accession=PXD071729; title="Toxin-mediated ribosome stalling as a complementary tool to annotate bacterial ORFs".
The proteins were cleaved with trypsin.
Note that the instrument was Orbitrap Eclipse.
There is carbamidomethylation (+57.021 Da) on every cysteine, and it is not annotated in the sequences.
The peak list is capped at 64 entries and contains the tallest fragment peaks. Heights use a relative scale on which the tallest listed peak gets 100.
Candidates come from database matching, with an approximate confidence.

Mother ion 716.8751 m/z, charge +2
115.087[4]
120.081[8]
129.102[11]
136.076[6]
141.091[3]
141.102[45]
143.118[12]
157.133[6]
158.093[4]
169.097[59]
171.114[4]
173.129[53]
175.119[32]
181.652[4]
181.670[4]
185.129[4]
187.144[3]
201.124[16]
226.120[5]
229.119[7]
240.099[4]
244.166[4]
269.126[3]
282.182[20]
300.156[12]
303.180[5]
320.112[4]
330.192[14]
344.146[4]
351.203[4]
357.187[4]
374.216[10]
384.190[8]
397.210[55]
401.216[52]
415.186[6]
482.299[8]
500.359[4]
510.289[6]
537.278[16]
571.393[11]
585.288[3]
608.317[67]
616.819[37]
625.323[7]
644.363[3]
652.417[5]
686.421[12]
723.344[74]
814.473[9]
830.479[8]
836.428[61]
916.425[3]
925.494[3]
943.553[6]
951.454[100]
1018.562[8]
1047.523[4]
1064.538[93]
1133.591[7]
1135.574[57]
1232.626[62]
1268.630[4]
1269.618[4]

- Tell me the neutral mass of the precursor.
  That works out to 1431.736 Da: (m/z − 1.00728) × 2.

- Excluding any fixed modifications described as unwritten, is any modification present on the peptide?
  Modifications to report: none.

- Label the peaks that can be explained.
  y1	175.119
y2	303.180
y3	374.216
y4	537.278
y5	608.317
y6	723.344
y7	836.428
y8	951.454
y9	1064.538
y10	1135.574
y11	1232.626
y11(2+)	616.819
b2	201.124
b5	482.299
y1-NH3	158.093
y3-NH3	357.187
b4-H2O	351.203
a2	173.129
internal-PA-CO	141.102
internal-AL-CO	157.133
internal-PA	169.097
internal-AL	185.129
internal-LD	229.119
internal-PAL	282.182
internal-ALD	300.156
internal-DID	344.146
internal-PALD	397.210
internal-DIDA	415.186
internal-PALDID	625.323
imm(Y)	136.076

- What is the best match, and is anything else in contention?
  TVPALDIDAYAQR
Confidence: firm, 99%
Alternative assignments: -

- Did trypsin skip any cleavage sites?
  Missed sites: 0.

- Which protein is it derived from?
  Antitoxin Rv0298 (Rv0298, P9WJ09), residues 53 to 65.

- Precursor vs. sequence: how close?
  By calculation the m/z is 716.8752, which means an error of -0.1 ppm.

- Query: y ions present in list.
  y1, y2, y3, y4, y5, y6, y7, y8, y9, y10 and y11.